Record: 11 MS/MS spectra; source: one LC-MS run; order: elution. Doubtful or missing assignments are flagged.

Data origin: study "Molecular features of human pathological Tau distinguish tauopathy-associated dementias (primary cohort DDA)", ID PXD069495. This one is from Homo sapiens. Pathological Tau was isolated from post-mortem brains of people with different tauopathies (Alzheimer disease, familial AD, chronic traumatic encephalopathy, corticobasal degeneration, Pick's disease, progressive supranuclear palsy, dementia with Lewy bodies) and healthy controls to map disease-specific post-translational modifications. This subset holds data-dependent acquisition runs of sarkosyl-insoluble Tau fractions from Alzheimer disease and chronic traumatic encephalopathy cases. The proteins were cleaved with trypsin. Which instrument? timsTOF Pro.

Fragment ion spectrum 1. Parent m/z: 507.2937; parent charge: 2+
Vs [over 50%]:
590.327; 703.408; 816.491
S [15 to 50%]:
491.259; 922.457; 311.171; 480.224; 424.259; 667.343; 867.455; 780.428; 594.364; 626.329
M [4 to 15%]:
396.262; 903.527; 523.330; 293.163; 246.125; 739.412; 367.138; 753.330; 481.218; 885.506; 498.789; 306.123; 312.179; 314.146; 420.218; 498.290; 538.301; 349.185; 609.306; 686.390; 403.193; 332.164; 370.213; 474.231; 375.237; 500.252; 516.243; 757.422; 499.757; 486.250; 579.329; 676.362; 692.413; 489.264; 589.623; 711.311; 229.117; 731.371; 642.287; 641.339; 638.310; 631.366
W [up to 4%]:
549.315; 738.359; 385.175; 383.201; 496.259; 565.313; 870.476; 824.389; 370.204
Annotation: y3 = 349.185; y4 = 420.218; y5 = 491.259; y6 = 590.327; y7 = 703.408; y8 = 816.491; y9 = 885.506; b3 = 311.171; b4 = 424.259; b5 = 523.330; b6 = 594.364; y4-NH3 = 403.193; y5-NH3 = 474.231; y7-NH3 = 686.390; b3-H2O = 293.163; a4 = 396.262; precursor-H2O^2 = 498.290; precursor-H2O^2+i = 498.789
Possible sequences: {"QS(-18.01)IIVAASSR": "75%"}
Precursor neutral mass: 1012.573 Da

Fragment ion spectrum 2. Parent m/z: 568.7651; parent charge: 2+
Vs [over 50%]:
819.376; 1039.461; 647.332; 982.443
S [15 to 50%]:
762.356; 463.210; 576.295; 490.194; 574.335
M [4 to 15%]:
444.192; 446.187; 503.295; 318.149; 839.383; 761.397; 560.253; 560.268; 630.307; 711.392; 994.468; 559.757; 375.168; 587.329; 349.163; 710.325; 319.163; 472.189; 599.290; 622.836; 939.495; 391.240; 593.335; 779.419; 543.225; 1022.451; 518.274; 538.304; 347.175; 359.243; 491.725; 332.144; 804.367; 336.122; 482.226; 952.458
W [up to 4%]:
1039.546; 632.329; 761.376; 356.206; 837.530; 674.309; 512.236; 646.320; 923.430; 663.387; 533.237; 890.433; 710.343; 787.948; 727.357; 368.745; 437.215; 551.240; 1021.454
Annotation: y2 = 349.163; y3 = 463.210; y4 = 576.295; y5 = 647.332; y6 = 762.356; y7 = 819.376; y8 = 982.443; y8^2 = 491.725; y9 = 1039.461; b3 = 318.149; b4 = 375.168; b5 = 490.194; b7 = 674.309; y2-NH3 = 332.144; y3-NH3 = 446.187; y5-NH3 = 630.307; y9-H2O = 1021.454; y9-NH3 = 1022.451; b5-H2O = 472.189; b6-H2O = 543.225; a7 = 646.320; precursor-H2O^2 = 559.757; precursor-NH3^2 = 560.253; int YGD = 336.122
Possible sequences: {"PGYGDAINC(+71.04)R": "99%"}
Modified residues: propionamide on C9
Calculated monoisotopic mass: 1135.5080 Da
Precursor neutral mass: 1135.516 Da

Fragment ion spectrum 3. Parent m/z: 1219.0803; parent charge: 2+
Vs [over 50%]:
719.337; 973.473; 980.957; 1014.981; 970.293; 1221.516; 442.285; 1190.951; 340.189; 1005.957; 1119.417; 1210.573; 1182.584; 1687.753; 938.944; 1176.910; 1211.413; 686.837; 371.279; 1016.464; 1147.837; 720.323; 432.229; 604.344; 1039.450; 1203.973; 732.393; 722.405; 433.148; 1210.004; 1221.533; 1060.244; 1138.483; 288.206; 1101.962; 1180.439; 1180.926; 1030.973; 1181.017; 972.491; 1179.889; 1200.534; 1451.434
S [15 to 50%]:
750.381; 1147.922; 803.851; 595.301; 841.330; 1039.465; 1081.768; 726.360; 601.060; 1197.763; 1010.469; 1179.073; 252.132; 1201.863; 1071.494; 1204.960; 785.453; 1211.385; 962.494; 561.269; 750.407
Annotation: y4 = 432.229; y7 = 719.337; y10 = 972.491; y18 = 1687.753; b7 = 750.407; b9 = 962.494; b7-H2O = 732.393; precursor-NH3^2 = 1210.573
Possible sequences: {"EPALPLEPDSGGNTSPGVTAN(+0.98)GEAR": "55%"}
Precursor neutral mass: 2436.146 Da

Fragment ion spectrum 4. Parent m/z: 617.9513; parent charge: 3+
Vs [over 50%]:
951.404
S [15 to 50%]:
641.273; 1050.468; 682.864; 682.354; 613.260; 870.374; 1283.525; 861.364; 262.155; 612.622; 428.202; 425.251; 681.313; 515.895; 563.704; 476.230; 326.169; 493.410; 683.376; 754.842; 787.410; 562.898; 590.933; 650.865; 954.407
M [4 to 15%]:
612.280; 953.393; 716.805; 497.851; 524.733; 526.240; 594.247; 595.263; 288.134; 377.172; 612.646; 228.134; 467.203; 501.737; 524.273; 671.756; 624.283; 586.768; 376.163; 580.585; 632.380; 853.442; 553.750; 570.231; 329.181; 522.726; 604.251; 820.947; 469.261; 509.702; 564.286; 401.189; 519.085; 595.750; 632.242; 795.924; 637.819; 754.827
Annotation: no ion series assigned
Possible sequences: not identified
Precursor neutral mass: 1850.832 Da

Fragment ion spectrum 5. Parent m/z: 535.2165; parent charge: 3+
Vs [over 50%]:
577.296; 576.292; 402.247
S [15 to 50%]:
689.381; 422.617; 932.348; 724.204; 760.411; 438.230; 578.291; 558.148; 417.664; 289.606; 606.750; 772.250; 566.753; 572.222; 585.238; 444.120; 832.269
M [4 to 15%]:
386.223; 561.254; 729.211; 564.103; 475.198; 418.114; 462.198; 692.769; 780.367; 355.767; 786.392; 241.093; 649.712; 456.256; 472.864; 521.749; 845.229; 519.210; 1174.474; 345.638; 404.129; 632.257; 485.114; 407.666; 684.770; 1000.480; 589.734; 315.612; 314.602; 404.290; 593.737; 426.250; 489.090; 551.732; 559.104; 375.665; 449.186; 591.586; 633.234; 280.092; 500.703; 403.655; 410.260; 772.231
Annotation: y3 = 402.247; y4 = 576.292; y5 = 689.381; y6 = 760.411; y7^2 = 438.230; b4 = 462.198; b6 = 729.211; y11-NH3^2 = 684.770; int FEND(+52.91) = 559.104
Possible sequences: {"AFENDVDALC(+71.04)NLR and an iron(III) ion in place of three protons (+52.911 Da), position not fixed by the fragments": "90%"}
Precursor neutral mass: 1602.628 Da

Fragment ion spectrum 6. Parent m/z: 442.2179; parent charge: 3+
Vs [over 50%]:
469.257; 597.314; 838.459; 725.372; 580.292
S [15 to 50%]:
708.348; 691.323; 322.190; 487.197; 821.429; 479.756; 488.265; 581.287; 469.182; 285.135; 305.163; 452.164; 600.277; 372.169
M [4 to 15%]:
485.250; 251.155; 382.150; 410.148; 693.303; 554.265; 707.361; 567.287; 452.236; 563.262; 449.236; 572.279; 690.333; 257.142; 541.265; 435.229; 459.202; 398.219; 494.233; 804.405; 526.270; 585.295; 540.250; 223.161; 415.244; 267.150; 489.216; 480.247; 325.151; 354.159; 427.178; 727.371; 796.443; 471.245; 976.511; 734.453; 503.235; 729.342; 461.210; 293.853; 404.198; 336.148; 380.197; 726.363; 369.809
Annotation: y2 = 322.190; y3 = 469.257; y4 = 597.314; y5 = 725.372; y6 = 838.459; y7^2 = 488.265; b4 = 487.197; b5 = 600.277; y2-NH3 = 305.163; y3-NH3 = 452.236; y4-NH3 = 580.292; y5-NH3 = 708.348; y6-NH3 = 821.429; y7-NH3^2 = 479.756; b4-H2O = 469.182; a4 = 459.202; int FH-CO = 257.142; int FH = 285.135; int SFH-H2O = 354.159; int SFH = 372.169; int FHL = 398.219; int SFHL = 485.250
Possible sequences: {"DSFHLQQFFR": "99%"}
Modified residues: none
Calculated monoisotopic mass: 1323.6360 Da
Precursor neutral mass: 1323.632 Da

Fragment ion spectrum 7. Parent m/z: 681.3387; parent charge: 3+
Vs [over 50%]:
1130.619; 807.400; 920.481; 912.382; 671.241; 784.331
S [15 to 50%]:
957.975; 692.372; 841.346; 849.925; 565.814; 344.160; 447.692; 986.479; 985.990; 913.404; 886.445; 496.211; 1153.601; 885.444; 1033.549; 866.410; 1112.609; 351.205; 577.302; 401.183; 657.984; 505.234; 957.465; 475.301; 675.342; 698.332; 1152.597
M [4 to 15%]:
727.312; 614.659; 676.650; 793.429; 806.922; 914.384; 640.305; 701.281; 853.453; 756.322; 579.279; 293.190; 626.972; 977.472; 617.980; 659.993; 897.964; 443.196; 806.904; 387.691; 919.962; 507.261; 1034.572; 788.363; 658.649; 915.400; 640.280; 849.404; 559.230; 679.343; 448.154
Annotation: no ion series assigned
Possible sequences: not identified
Precursor neutral mass: 2040.994 Da

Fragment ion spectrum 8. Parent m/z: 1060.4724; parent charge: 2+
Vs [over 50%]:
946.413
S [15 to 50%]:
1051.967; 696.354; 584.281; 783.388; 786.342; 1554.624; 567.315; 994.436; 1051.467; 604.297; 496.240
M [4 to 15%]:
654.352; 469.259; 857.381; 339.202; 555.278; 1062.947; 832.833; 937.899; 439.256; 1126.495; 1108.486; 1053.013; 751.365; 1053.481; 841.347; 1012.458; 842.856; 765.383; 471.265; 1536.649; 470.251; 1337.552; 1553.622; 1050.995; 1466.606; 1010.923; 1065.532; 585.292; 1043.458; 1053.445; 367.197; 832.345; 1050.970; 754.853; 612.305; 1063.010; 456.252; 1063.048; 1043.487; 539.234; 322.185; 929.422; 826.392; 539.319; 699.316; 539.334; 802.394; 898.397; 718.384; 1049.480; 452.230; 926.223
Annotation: y2 = 322.185; y3 = 469.259; y4 = 584.281; y5 = 699.316; y6 = 786.342; y7 = 857.381; y8 = 994.436; y9 = 1108.486; y12 = 1337.552; y13 = 1466.606; y14 = 1553.622; y15^2 = 841.347; y17^2 = 946.413; y18^2 = 1010.923; b4 = 439.256; b5 = 567.315; b6 = 654.352; b7 = 783.388; b10 = 1012.458; b11 = 1126.495; b15 = 1536.649; y3-NH3 = 452.230; y15-H2O^2 = 832.345; y15-NH3^2 = 832.833; y17-NH3^2 = 937.899; b7-H2O = 765.383; a5 = 539.319; precursor-H2O^2 = 1051.467; precursor-NH3^2 = 1051.967; int PIQ = 339.202; int PIQSE = 555.278
Possible sequences: {"VEPIQSEGGDNHASDDFFR": "99%"}
Modified residues: none
Calculated monoisotopic mass: 2118.9243 Da
Precursor neutral mass: 2118.930 Da

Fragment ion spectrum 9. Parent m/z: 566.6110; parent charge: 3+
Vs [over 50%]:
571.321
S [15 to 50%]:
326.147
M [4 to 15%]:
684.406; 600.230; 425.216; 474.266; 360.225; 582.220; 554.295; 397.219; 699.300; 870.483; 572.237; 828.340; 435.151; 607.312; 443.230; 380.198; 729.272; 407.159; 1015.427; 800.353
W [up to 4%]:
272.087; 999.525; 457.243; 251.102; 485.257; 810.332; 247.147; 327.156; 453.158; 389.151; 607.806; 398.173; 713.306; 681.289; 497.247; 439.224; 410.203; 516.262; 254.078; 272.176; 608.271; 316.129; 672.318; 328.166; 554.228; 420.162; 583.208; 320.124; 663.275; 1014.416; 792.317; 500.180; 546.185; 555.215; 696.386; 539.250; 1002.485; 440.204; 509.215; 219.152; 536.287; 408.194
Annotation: y3 = 360.225; y4 = 474.266; y5 = 571.321; y6 = 684.406; y7 = 870.483; y8 = 999.525; b4 = 453.158; b5 = 600.230; b6 = 699.300; b7 = 828.340; b8 = 1014.416; y4-NH3 = 457.243; y5-NH3 = 554.295; b3-H2O = 272.087; b4-H2O = 435.151; b5-H2O = 582.220; b5-NH3 = 583.208; b6-H2O = 681.289; b7-H2O = 810.332; a5 = 572.237; int SY = 251.102; int EW = 316.129; int PNN = 326.147; int SYF = 398.173; int PNNV = 425.216; int YFVE = 539.250
Possible sequences: {"N(+0.98)SSYFVEWIPNNVK": "98%"}
Modified residues: deamidation on N1
Calculated monoisotopic mass: 1696.8097 Da
Precursor neutral mass: 1696.811 Da

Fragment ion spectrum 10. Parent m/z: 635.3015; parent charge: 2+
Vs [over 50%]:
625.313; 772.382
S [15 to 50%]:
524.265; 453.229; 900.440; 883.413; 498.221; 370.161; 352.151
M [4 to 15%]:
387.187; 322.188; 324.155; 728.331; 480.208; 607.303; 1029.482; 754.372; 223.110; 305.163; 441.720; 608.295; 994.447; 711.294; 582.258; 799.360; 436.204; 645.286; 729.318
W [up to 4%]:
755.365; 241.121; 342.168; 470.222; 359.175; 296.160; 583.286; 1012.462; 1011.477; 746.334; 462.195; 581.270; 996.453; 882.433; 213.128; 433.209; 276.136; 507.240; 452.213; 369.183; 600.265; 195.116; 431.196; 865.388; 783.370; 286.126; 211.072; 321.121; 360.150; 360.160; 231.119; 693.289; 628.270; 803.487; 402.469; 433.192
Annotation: y3 = 387.187; y6 = 772.382; y7 = 900.440; b3 = 370.161; b4 = 498.221; b6 = 755.365; b7 = 883.413; b8 = 1012.462; y2-NH3 = 241.121; y3-H2O = 369.183; y6-H2O = 754.372; y7-H2O = 882.433; y7-H2O^2 = 441.720; b3-H2O = 352.151; b4-H2O = 480.208; b5-H2O = 608.295; b7-H2O = 865.388; b7-H2O^2 = 433.209; b8-H2O = 994.447; a3 = 342.168; a4 = 470.222
Possible sequences: {"HMTQKEQEE(-18.01)K": "55%", "HMTQKEQE(-18.01)EK": "20%", "HMTQKE(-18.01)QEEK": "10%"}
Precursor neutral mass: 1268.588 Da

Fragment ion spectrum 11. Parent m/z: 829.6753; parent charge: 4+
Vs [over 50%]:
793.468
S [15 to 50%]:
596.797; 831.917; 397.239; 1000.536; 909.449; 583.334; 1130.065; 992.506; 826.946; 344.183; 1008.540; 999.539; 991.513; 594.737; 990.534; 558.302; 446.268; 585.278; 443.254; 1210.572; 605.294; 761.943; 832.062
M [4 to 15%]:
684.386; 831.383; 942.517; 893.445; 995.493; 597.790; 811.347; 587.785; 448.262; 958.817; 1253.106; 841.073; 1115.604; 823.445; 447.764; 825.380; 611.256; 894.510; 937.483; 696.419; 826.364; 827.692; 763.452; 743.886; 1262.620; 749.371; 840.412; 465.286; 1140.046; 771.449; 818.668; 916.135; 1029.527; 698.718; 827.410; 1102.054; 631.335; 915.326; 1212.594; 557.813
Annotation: y4 = 446.268; y5 = 583.334; y6 = 696.419; y7 = 793.468; y7^2 = 397.239; y8 = 894.510; y8^2 = 447.764; y10^2 = 557.813; y17^2 = 893.445; y23^3 = 840.412; y27^3 = 991.513; y27^4 = 743.886; b3 = 344.183; b4 = 443.254; b21^2 = 1130.065; y11-NH3 = 1212.594; b23-H2O^2 = 1253.106; y8^2+i = 448.262
Possible sequences: {"TEIVQLLLQHM(+15.99)AHPDAATTN(+0.98)GYTPLHISAR": "70%"}
Precursor neutral mass: 3314.672 Da